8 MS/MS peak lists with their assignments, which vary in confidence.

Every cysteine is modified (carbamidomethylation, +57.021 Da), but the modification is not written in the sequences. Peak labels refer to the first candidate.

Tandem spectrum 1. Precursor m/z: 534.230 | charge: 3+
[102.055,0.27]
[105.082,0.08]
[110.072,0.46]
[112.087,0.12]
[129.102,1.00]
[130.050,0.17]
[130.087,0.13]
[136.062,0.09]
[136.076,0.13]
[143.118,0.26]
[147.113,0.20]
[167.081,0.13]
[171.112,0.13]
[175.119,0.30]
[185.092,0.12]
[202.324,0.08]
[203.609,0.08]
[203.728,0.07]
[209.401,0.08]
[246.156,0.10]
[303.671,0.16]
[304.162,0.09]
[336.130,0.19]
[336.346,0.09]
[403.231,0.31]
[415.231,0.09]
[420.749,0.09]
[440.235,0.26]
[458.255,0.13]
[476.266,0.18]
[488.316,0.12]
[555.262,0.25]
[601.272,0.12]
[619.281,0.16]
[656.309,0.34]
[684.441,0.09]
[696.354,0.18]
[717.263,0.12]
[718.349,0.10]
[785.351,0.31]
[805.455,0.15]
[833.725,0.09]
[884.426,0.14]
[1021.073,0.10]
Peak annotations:
175.119	y1 +R
246.156	y2 +A
440.235	y4 +GH
555.262	y5 +D
656.309	y6 +T
785.351	y7 +E
884.426	y8 +V
717.263	b6
336.130	b3-H3PO4
619.281	b6-H3PO4
718.349	b7-H3PO4
102.055	imm E
110.072	imm H
112.087	imm R-NH3
Potential peptides:
  DT(ph)HPSVVETDGHAR	moderate
  DTHPS(ph)VVETDGHAR	very low
Measured neutral mass: 1599.668 Da

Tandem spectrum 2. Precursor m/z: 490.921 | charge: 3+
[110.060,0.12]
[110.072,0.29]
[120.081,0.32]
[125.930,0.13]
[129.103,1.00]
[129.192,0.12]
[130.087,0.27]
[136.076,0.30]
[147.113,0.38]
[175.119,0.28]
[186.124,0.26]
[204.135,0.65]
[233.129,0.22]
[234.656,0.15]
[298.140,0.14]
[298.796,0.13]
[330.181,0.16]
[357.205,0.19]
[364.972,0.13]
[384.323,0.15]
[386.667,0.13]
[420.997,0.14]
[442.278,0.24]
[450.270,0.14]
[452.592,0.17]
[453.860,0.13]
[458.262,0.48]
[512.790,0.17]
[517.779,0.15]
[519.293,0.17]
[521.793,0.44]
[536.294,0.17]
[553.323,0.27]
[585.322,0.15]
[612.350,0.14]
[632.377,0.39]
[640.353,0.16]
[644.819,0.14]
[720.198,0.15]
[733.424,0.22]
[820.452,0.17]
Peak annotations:
147.113	y1 +K
204.135	y2 +G
450.270	y4 +FV
553.323	b6
640.353	b7 +S
129.103	y1-H2O
130.087	y1-NH3
186.124	y2-H2O
519.293	y5-H3PO4
632.377	y6-H3PO4
733.424	y7-H3PO4
820.452	y8-H3PO4
536.294	b6-NH3
585.322	b12-H3PO4 2+
612.350	a7
458.262	precursor-H3PO4 3+
120.081	imm F
Potential peptides:
  RKGGPGSTLS(ph)FVGK	high
Mods: phosphorylation on S10
Formula: C61H104N19O21P
Explained intensity: 55%
Measured neutral mass: 1469.741 Da

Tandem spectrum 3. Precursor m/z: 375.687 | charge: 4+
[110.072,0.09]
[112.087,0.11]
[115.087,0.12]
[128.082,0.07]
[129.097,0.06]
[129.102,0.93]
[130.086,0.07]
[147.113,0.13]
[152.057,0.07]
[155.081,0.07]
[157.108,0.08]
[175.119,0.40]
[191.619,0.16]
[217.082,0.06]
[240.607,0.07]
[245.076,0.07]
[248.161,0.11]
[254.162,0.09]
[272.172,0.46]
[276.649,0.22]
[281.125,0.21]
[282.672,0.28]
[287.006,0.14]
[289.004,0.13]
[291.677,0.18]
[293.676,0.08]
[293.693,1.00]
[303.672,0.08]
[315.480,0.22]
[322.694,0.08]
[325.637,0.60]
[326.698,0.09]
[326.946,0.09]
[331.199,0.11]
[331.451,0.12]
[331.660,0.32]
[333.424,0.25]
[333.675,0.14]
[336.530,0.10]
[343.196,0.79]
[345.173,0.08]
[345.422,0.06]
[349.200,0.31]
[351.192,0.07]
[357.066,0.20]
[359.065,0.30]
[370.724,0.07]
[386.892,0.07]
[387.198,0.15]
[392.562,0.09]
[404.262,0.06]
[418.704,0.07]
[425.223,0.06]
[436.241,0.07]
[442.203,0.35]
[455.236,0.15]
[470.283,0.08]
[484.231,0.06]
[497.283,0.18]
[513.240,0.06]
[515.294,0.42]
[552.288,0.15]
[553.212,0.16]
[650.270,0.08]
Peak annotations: nothing assigned
Potential peptides: no peptide assigned
Measured neutral mass: 1498.719 Da

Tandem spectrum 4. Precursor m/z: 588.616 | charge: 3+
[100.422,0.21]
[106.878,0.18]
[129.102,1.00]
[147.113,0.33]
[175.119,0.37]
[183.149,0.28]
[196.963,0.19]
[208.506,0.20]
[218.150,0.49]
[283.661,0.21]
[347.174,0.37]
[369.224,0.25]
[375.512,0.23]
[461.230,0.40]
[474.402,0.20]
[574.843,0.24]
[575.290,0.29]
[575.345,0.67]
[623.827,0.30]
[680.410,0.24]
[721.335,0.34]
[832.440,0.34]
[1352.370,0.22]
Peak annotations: nothing assigned
Potential peptides: not identified
Measured neutral mass: 1762.826 Da

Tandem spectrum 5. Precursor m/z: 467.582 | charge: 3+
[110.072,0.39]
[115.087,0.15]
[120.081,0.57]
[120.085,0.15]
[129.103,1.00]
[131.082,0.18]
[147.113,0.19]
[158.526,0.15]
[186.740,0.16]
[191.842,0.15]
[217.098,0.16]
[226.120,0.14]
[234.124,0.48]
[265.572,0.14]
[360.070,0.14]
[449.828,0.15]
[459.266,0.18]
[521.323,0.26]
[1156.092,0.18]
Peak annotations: nothing assigned
Potential peptides: no confident match
Measured neutral mass: 1399.724 Da

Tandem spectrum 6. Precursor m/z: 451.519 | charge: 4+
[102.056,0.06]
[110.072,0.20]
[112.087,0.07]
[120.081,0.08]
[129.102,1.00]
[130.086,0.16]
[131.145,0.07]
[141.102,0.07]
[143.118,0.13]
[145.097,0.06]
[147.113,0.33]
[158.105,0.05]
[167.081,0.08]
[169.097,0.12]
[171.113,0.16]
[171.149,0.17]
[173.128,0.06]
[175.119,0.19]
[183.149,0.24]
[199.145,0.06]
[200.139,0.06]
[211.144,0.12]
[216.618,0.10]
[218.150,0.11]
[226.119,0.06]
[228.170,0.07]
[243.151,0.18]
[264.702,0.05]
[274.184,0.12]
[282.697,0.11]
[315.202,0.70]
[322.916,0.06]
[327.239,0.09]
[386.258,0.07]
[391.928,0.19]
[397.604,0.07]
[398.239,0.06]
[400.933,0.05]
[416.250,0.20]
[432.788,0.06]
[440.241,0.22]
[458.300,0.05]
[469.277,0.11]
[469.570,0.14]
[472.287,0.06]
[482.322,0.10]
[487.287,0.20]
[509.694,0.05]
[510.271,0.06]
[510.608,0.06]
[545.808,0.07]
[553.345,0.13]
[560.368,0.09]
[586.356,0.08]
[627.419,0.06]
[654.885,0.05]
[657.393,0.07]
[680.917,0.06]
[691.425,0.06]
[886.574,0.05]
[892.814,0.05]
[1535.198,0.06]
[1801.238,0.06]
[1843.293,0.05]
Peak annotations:
147.113	y1 +K
218.150	y2 +A
315.202	y3 +P
158.105	y3 2+
416.250	y4 +T
487.287	y5 +A
586.356	y6 +V
657.393	y7 +A
228.170	b2 +KV
327.239	b3 +V
129.102	y1-H2O
130.086	y1-NH3
200.139	y2-H2O
398.239	y4-H2O
469.277	y5-H2O
211.144	b2-NH3
560.368	b11-H3PO4 2+
Potential peptides:
  KVVVS(ph)PTKKVAVATPAK	high
  KVVVSPT(ph)KKVAVATPAK	very low
Mods: phosphorylation on S5
Formula: C79H144N21O24P
Explained intensity: 45%
Measured neutral mass: 1802.047 Da

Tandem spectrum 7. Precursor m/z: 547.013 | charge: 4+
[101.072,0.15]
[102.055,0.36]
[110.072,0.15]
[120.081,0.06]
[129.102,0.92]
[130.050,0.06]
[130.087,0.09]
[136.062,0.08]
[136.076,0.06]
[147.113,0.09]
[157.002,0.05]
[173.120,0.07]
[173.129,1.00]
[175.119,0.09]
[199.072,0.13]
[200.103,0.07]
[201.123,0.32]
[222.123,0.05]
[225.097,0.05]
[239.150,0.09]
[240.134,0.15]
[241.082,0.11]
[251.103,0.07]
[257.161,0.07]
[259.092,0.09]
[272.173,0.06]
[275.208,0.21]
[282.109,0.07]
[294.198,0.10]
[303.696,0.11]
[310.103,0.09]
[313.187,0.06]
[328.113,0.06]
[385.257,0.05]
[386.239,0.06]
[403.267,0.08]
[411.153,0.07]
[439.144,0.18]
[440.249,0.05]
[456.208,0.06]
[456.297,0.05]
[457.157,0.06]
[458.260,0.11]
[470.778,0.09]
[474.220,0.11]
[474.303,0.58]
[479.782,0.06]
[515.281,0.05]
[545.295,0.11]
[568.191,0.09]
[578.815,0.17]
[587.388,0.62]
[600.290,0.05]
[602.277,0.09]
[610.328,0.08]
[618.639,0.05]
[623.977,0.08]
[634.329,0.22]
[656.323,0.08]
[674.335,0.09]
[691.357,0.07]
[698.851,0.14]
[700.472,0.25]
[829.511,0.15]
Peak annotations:
147.113	y1 +K
275.208	y2 +K
403.267	y3 +Q
474.303	y4 +A
587.388	y5 +L
294.198	y5 2+
700.472	y6 +I
829.511	y7 +E
479.782	y8 2+ +E
201.123	b2 +SL
458.260	b4 +KE
545.295	b5 +S
674.335	b6 +E
129.102	y1-H2O
130.087	y1-NH3
385.257	y3-H2O
386.239	y3-NH3
456.297	y4-H2O
470.778	y8-H2O 2+
578.815	y10-H3PO4 2+
440.249	b4-H2O
656.323	b6-H2O
173.129	a2
200.103	internal-AQ
241.082	internal-EE-H2O
257.161	internal-QK
259.092	internal-EE
313.187	internal-LAQ
474.220	internal-KESE
101.072	imm Q
102.055	imm E
Potential peptides:
  SLKESEQES(ph)EEEILAQKK	very high
Mods: phosphorylation on S9
Formula: C88H150N23O39P
Explained intensity: 69%
Measured neutral mass: 2184.023 Da

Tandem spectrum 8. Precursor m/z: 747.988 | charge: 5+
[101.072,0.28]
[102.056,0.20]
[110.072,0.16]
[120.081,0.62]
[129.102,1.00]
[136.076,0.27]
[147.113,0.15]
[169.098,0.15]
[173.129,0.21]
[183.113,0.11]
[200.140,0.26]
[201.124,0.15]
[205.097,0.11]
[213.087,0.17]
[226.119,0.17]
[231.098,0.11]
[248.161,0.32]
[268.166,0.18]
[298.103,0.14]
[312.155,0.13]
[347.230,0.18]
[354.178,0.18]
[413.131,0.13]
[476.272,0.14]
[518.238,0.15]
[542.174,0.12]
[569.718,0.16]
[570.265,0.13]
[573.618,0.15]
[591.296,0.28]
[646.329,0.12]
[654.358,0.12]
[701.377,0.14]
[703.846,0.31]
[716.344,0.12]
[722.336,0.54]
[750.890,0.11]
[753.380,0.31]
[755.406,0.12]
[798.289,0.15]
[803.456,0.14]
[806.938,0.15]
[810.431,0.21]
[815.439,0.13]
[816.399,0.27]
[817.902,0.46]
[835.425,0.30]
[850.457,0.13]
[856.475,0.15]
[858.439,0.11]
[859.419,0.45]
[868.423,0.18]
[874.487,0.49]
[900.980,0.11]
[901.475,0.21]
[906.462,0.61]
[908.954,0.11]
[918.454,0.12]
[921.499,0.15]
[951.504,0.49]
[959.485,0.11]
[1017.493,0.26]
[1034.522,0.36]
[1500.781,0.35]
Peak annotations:
147.113	y1 +K
248.161	y2 +T
347.230	y3 +V
476.272	y4 +E
591.296	y5 +D
722.336	y6 +M
835.425	y7 +L
906.462	y8 +A
1034.522	y9 +Q
1500.781	y13
750.890	y13 2+
850.457	y15 2+ +AK
900.980	y16 2+ +T
951.504	y17 2+ +T
701.377	y19 3+ +TV
810.431	y22 3+ +VVE
205.097	b2 +FG
518.238	b6
646.329	b7 +K
570.265	b11 2+
703.846	b14 2+ +PAV
753.380	b15 2+ +V
817.902	b16 2+ +E
868.423	b17 2+ +T
901.475	b26 3+
129.102	y1-H2O
1017.493	y9-NH3
816.399	b9-H3PO4
859.419	b17-H2O 2+
908.954	b18-H2O 2+
959.485	b19-H2O 2+
169.098	internal-PA
173.129	internal-TV-CO
183.113	internal-TV-H2O
200.140	internal-AK
201.124	internal-TV
213.087	internal-ET-H2O
226.119	internal-PQ
231.098	internal-ET
268.166	internal-PAV
354.178	internal-PQQ
101.072	imm Q
102.056	imm E
120.081	imm F
Potential peptides:
  FGGGQAKTS(ph)PKPAVVETVTTAKPQQIQALMDEVTK	high
  FGGGQAKT(ph)SPKPAVVETVTTAKPQQIQALMDEVTK	very low
Mods: phosphorylation on S9
Formula: C160H268N43O55PS
Explained intensity: 78%
Measured neutral mass: 3734.904 Da

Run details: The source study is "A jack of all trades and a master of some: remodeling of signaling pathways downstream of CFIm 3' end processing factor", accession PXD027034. Material from Homo sapiens was analysed. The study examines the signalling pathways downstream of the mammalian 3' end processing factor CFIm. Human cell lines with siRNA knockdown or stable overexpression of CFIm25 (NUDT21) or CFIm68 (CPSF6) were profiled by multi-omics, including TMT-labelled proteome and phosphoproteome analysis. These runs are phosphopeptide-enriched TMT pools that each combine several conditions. Instrument | Q Exactive HF.